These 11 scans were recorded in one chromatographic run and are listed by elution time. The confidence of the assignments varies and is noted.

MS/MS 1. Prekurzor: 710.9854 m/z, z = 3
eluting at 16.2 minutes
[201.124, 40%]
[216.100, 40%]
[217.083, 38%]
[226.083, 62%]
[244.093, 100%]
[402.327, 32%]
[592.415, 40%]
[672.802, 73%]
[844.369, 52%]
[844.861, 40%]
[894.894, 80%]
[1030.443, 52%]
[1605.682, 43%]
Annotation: 244.093: b2, 894.894: y16(2+), 672.802: y12(2+), 226.083: b2-H2O, 844.369: y15(2+), 1030.443: y9, 201.124: VT internal, 216.100: a2, 217.083: TD internal
Best candidate: ENVTDIDADKGSNNHMNEK, strong, 90%

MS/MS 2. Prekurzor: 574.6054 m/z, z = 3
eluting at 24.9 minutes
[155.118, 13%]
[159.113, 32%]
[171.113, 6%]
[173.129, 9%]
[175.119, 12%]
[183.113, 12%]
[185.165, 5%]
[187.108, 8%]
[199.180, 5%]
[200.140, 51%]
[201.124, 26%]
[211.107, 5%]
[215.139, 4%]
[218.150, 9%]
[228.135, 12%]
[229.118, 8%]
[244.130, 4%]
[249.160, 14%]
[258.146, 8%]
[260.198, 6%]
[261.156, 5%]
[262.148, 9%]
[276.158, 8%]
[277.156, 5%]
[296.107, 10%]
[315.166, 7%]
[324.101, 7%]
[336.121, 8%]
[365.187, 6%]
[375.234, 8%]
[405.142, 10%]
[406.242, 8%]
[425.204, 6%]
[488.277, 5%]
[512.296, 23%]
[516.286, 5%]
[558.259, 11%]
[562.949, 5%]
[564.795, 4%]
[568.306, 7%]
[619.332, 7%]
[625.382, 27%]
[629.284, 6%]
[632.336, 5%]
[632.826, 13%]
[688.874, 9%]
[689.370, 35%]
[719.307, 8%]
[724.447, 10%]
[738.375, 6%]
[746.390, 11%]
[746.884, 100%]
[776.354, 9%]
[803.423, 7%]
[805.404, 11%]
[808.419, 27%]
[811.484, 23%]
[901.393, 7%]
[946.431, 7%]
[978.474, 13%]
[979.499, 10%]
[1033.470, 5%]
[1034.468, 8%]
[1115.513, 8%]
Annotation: 978.474: y8, 558.259: y9(2+), 776.354: y12(2+), 258.146: y2-H2O, 1115.513: y9, 276.158: y2, 619.332: y5, 171.113: b2
Best candidate: GIC[Carbamidomethyl]YLHNNMTEIEK, strong, 90%
Likely also present: DGYSVIHLSR (2+, m/z 573.80): 175.119: y1, 336.121: b3, 375.234: y3, 512.296: y4, 625.382: y5, 724.447: y6, 811.484: y7

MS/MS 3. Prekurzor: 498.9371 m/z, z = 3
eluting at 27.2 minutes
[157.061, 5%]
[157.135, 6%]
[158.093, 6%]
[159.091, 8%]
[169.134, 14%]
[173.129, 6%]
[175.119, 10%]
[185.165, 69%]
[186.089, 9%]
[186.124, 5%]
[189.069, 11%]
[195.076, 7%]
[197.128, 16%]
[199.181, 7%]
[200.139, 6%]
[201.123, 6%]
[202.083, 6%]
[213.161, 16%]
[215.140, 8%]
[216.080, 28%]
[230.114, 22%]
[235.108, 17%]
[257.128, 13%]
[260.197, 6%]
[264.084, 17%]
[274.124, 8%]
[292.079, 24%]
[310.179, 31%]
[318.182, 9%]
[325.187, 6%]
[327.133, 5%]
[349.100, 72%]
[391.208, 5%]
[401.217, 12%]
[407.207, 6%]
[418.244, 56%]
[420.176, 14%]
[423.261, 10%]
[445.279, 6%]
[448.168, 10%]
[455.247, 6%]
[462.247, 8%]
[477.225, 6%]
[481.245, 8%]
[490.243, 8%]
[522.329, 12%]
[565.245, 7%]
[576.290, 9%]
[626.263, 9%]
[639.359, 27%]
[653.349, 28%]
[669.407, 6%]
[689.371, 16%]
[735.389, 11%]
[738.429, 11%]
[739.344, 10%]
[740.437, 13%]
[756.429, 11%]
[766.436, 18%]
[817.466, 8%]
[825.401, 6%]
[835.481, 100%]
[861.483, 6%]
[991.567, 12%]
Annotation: 835.481: y8, 349.100: C[Carbamidomethyl]MG internal, 185.165: a2, 418.244: y8(2+), 639.359: y6, 213.161: b2, 991.567: y10, 738.429: y7, 448.168: C[Carbamidomethyl]MGV internal, 576.290: PVGHAN internal, 462.247: PVGHA internal, 445.279: y4, 260.197: y2, 391.208: PVGH internal
Best candidate: VLC[Carbamidomethyl]MGVPVGHANLK, very strong, 99%

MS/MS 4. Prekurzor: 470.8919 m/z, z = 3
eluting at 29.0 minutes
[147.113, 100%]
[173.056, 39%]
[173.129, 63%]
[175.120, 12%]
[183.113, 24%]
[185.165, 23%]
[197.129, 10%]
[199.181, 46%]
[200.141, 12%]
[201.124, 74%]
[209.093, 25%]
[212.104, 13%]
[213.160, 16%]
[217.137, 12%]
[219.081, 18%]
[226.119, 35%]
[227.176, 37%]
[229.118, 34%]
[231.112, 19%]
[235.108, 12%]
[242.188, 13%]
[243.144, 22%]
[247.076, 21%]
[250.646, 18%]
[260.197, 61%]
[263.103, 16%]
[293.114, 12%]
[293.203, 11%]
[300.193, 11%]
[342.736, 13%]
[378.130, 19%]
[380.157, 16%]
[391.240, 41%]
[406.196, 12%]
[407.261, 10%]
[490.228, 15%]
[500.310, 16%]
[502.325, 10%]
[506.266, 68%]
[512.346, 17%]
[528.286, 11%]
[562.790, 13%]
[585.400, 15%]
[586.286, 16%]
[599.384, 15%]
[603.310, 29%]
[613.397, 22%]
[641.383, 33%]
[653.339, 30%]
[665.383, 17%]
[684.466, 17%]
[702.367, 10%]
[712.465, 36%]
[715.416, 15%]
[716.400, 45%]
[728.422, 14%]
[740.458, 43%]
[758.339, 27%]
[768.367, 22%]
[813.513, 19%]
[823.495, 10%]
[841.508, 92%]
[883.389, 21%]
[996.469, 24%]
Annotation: 147.113: y1, 506.266: y4, 260.197: y2, 391.240: y3, 173.056: b2, 653.339: y5, 758.339: b7, 996.469: y8, 768.367: y6, 883.389: y7, 378.130: DDF internal, 490.228: y8-NH3(2+), 562.790: y9(2+), 242.188: y2-H2O, 528.286: b5
Best candidate: GDNKLDDFDMLK, very strong, 99%

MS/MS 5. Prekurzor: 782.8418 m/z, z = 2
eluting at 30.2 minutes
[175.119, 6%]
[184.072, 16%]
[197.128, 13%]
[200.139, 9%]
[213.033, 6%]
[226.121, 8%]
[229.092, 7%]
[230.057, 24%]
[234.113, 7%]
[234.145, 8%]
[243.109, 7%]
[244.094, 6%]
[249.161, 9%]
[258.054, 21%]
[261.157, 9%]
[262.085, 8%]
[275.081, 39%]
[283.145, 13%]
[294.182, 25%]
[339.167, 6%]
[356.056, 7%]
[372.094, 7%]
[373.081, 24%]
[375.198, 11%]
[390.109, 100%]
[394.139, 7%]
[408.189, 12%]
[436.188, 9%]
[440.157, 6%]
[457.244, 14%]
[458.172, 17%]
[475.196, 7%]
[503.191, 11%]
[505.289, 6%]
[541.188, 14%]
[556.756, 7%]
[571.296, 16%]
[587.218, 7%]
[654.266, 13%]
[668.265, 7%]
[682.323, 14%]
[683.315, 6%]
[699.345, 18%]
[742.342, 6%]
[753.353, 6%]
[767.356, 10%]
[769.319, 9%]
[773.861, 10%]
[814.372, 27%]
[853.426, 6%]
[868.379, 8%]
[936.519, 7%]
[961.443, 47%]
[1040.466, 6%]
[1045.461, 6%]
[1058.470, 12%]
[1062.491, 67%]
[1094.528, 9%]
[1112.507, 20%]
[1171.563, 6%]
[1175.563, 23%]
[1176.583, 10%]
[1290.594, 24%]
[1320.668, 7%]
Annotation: 390.109: b3, 1062.491: y8, 961.443: y7, 275.081: b2, 814.372: y6, 294.182: y2, 373.081: b3-NH3, 1290.594: y10, 1175.563: y9, 258.054: b2-NH3, 699.345: y5, 682.323: y5-NH3, 457.244: y3, 503.191: b4, 587.218: b5-NH3, 372.094: b3-H2O, 475.196: a4, 243.109: QN internal, 1045.461: y8-NH3, 244.094: DQ internal
Best candidate: C[Carbamidomethyl]NDLTFDQNYFK, very strong, 99%

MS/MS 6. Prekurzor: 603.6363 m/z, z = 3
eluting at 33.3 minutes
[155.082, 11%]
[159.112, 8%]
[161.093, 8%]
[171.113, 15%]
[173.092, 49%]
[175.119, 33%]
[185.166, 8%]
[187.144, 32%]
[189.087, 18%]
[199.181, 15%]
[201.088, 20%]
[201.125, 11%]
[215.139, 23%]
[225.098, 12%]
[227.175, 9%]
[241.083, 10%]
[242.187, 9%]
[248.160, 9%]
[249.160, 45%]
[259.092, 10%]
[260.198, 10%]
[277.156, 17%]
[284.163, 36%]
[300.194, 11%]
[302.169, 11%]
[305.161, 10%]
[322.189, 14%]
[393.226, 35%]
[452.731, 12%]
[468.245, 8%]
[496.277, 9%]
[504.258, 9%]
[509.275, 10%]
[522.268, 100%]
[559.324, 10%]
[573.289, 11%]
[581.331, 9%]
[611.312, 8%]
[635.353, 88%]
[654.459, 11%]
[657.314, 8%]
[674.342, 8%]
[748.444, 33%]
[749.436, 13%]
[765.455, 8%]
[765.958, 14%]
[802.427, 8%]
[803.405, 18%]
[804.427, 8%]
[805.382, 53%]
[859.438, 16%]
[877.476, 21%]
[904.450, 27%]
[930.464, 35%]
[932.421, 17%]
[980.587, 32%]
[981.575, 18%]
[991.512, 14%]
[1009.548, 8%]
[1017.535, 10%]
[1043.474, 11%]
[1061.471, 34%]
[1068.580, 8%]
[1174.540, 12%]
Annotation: 522.268: y4, 635.353: y5, 393.226: y3, 1061.471: b9, 175.119: y1, 748.444: y6, 877.476: y7, 932.421: b8, 322.189: y2, 1174.540: b10, 573.289: b5, 305.161: y2-NH3, 242.187: b2, 504.258: y4-H2O, 657.314: b6-NH3, 674.342: b6
Best candidate: LKDTDTEEELIEAFR, very strong, 99%

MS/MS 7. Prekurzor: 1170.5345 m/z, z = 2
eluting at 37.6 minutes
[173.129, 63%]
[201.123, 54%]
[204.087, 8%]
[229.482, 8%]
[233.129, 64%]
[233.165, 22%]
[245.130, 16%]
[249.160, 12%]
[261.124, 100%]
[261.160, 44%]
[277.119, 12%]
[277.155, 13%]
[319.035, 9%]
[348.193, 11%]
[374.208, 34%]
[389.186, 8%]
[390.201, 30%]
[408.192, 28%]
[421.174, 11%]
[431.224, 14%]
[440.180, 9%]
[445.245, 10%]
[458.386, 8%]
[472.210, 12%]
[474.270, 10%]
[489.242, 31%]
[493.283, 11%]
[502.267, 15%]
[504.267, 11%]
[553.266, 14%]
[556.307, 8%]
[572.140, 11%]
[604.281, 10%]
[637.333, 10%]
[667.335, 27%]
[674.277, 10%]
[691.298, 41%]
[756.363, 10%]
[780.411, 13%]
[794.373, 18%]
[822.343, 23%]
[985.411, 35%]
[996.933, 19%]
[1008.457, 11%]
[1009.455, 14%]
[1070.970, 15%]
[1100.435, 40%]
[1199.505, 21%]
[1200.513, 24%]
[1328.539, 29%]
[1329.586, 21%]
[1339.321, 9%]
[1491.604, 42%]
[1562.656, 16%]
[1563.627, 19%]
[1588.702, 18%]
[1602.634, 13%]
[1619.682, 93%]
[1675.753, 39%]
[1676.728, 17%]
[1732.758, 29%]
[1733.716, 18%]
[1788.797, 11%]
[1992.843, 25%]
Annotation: 261.124: PY internal, 1619.682: y14, 233.129: PY-CO internal, 173.129: a2, 201.123: b2, 261.160: y2, 1491.604: y12, 691.298: y6, 1100.435: y9, 985.411: y8, 374.208: PYI internal, 489.242: y4, 1732.758: y15, 1328.539: y11, 408.192: FPY internal, 1992.843: y17, 1200.513: y10 13C, 822.343: y7, 1199.505: y10, 996.933: y17(2+), 1562.656: y13, 245.130: FP internal, 502.267: PYIGA internal, 277.155: YI internal, 1602.634: y14-NH3, 249.160: YI-CO internal, 472.210: y4-NH3, 348.193: b3, 421.174: GAYE internal, 674.277: y6-NH3, 445.245: b4
Best candidate: TVFPYIGAYEVDYMSDNNNK, very strong, 99%

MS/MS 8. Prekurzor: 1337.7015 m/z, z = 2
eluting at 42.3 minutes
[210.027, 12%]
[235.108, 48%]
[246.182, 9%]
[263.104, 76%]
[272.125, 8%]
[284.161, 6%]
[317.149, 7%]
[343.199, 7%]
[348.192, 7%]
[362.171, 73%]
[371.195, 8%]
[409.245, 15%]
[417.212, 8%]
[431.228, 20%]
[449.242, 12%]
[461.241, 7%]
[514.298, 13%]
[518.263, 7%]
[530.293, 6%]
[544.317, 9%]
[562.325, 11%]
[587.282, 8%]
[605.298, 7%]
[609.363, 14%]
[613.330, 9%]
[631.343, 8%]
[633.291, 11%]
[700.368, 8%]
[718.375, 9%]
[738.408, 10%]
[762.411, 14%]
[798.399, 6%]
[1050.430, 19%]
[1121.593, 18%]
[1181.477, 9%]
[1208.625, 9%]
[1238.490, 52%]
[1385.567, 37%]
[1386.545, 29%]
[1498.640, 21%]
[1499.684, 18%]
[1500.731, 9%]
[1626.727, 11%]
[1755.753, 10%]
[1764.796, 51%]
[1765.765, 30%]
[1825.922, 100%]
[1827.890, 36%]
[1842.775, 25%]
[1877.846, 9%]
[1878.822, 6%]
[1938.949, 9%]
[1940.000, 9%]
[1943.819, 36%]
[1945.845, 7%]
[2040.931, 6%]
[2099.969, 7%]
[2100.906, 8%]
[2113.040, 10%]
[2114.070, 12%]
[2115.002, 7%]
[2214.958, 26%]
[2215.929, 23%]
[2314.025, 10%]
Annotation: 1825.922: y15, 431.228: b4-H2O, 1121.593: y9, 762.411: y6, 514.298: y4, 449.242: b4, 562.325: b5, 2113.040: y18, 544.317: b5-H2O, 1208.625: y10, 718.375: b7-H2O, 631.343: b6-H2O, 348.192: FIS internal, 284.161: b3-H2O
Best candidate: SITFISSIPTQYQSPYVFTPEIR, strong, 90%

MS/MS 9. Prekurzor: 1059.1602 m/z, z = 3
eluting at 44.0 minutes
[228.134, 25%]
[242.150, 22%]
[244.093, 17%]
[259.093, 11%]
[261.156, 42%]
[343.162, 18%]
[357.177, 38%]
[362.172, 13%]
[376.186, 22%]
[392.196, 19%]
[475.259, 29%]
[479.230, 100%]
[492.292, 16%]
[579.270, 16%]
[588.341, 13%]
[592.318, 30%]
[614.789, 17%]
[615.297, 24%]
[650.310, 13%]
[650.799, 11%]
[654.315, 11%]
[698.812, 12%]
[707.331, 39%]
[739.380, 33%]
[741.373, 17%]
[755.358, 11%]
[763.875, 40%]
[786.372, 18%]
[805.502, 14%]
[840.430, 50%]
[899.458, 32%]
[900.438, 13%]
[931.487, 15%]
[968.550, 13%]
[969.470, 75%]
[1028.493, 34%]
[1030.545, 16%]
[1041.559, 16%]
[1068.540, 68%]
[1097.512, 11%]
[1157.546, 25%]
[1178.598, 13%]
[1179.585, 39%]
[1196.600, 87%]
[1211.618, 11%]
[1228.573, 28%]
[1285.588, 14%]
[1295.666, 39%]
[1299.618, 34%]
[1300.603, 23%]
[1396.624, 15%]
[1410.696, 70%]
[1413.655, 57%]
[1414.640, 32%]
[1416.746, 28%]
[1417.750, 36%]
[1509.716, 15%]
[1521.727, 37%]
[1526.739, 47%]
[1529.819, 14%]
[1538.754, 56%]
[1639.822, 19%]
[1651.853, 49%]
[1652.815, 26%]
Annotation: 475.259: y4-NH3, 786.372: b13(2+), 492.292: y4, 805.502: y7, 588.341: y5-NH3, 968.550: y8, 1211.618: y10
Best candidate: MDTEIPIDHNIYEDYDNEYSLLGFLR, weak, 60%
Likely also present: IKEEDGNIEEAANILQDVQVETFISMNK (3+, m/z 1059.86): 261.156: y2, 392.196: y3, 479.230: y4, 615.297: b5, 739.380: y6, 840.430: y7, 969.470: y8, 1028.493: b9, 1068.540: y9, 1196.600: y10, 1228.573: b11, 1295.666: y11, 1410.696: y12, 1413.655: b13, 1526.739: b14, 1538.754: y13, 1639.822: b15

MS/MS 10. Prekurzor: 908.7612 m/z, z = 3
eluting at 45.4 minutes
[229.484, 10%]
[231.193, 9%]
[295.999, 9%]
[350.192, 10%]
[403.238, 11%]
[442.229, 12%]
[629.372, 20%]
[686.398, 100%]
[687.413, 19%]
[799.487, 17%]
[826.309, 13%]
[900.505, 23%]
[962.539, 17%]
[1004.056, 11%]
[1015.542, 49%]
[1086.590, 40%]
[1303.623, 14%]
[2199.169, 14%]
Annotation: 686.398: y6, 1015.542: y9, 1086.590: y10, 629.372: y5, 799.487: y7, 442.229: VDNL internal
Best candidate: FDVDNLVDMC[Carbamidomethyl]NSDLADTIGNLVQR, weak, 60%

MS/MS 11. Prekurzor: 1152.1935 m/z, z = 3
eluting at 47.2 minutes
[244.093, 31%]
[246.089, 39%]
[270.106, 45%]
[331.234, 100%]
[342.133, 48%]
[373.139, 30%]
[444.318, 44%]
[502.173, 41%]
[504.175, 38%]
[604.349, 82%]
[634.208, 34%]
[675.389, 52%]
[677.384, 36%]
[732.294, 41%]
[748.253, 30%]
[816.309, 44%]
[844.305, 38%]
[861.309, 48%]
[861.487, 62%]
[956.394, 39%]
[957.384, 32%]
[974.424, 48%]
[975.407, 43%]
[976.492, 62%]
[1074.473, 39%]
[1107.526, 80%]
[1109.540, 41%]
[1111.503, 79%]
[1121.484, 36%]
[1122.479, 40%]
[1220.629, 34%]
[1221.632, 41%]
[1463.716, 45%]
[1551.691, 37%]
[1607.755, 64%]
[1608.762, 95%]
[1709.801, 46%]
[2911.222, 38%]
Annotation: 331.234: y3, 1608.762: y14 13C, 604.349: y5, 1107.526: y9, 1607.755: y14, 976.492: y8, 675.389: y6, 974.424: b8, 1463.716: y12, 444.318: y4, 1221.632: y10 13C, 1122.479: b9 13C, 246.089: b2, 956.394: b8-H2O, 504.175: b4, 844.305: b7-NH3, 1121.484: b9, 1220.629: y10, 957.384: b8-NH3, 244.093: NE internal, 748.253: b6
Best candidate: MNEEEDLIFLGPDENTGSDQLMDWAC[Carbamidomethyl]IIAK, strong, 90%

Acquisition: The study characterises S-adenosylmethionine synthetase (PfSAMS) of Plasmodium falciparum with a conditional knockdown and proximity-dependent biotin identification (BioID). Parasite lines expressing PfSAMS fused to GFP-BirA were biotin-labelled, and biotinylated proteins from schizonts or gametocytes were enriched on streptavidin and compared with controls to define the PfSAMS interaction network. Sample conditions: organism: Plasmodium falciparum; strain: NF54; extract: streptavidin pull-down of biotinylated proteins; method: nanoLC-MS/MS Orbitrap Exploris 480 DDA positive mode. Proteolysis was carried out with trypsin. Fragmented by HCD.